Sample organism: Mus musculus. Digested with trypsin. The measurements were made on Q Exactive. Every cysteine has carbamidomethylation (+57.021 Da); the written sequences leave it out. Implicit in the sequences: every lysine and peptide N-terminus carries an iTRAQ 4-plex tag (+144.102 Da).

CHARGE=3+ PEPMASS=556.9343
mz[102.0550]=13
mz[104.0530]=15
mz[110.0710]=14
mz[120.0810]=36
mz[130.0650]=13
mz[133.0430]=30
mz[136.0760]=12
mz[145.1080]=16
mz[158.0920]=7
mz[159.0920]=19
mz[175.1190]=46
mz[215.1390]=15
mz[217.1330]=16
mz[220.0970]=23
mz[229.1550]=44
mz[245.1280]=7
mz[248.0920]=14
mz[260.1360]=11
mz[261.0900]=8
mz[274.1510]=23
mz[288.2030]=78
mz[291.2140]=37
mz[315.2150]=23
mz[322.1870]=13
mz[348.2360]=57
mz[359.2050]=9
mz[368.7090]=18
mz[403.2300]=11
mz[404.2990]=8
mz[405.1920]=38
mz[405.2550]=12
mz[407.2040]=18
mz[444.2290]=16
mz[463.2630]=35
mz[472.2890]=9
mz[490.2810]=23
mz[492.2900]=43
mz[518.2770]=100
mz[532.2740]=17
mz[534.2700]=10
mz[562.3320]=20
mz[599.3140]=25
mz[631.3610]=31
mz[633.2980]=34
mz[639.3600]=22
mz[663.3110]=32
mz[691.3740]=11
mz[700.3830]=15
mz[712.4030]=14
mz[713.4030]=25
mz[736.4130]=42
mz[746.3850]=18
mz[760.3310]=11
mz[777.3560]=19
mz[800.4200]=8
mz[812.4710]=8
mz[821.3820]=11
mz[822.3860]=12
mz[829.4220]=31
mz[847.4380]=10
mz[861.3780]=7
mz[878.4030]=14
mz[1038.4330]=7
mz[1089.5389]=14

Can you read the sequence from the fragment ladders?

The precursor is at m/z 556.9343, its charge is 3+, and its neutral mass is 1667.781 Da.

The y series goes from the C-terminus, and its starting value is water plus a proton (19.018):
y1 175.1190: +156.1012 = R
y2 288.2030: +113.0840 = L/I
y3 403.2300: +115.0270 = D
y4 532.2740: +129.0440 = E
y5 663.3110: +131.0370 = M
y6 777.3560: +114.0450 = N
y7 878.4030: +101.0470 = T
y8 1038.4330: +160.0300 = C(+57.02)
Delta mass, final y ion to intact peptide (MH+): 630.36 = unidentified residues

Stepping through the b ions from the N-terminus, beginning from a proton (1.007):
b1 274.1510: +273.1437 = E with the terminal +144.10
b2 405.1920: +131.0410 = M
b3 518.2770: +113.0850 = L/I
b4 631.3610: +113.0840 = L/I

The peptide EMLICTNMEDLR is the match, with a theoretical mass of 1667.780 Da. The mass differences alone cannot distinguish L from I.

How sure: secure, 99%
Peak identities:
175.12,y1
288.20,y2
403.23,y3
532.27,y4
663.31,y5
777.36,y6
878.40,y7
1038.43,y8
274.15,b1
405.19,b2
518.28,b3
631.36,b4
158.09,y1-NH3
760.33,y6-NH3
861.38,y7-NH3
490.28,a3
102.06,imm E
104.05,imm M
133.04,imm C(cam)
145.11,cleaved tag